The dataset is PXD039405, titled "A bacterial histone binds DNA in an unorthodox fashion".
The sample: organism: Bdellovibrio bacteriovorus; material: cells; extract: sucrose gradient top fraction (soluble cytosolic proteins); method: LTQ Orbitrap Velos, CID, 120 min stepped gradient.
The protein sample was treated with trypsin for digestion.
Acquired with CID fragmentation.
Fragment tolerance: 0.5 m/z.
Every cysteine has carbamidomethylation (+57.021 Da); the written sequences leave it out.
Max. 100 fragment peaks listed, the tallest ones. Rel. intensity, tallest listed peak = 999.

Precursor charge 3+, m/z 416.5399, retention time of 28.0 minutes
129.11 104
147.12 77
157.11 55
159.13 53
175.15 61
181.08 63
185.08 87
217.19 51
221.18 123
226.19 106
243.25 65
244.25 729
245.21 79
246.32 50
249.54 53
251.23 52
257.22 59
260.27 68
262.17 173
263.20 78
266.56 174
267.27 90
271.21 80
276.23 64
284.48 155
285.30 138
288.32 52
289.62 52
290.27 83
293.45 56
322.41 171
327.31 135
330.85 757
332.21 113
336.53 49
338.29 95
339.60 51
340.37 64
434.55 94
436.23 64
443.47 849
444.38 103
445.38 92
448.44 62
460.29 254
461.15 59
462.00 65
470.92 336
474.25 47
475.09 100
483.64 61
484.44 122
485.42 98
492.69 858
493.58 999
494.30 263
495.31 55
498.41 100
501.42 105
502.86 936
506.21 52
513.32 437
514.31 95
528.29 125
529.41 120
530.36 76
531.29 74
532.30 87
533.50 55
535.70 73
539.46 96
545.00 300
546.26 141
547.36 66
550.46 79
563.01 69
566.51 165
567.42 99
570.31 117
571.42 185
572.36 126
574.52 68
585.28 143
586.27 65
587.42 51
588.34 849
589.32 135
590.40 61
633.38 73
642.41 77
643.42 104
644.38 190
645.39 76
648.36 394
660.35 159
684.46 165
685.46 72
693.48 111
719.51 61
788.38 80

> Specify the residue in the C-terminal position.
Lysine (K).

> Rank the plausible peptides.
NREIM[+15.9949]GATDPK - 99%

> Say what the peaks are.
502.86 is b9^2; 588.34 is y6; 330.85 is b5^2; 244.25 is y2; 513.32 is b4; 460.29 is y4; 660.35 is b5; 589.32 is y6 iso1; 226.19 is y2-18; 129.11 is y1-18; 514.31 is b4 iso1; 271.21 is b2; 788.38 is b7; 147.12 is y1; 243.25 is a2; 461.15 is y4 iso1

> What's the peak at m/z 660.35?
The m/z 660.35 peak is b5, meaning the first 5 residues (NREIM), charge 1+.

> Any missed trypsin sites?
n = 1; after R2.

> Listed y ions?
y1, y2, y4 and y6.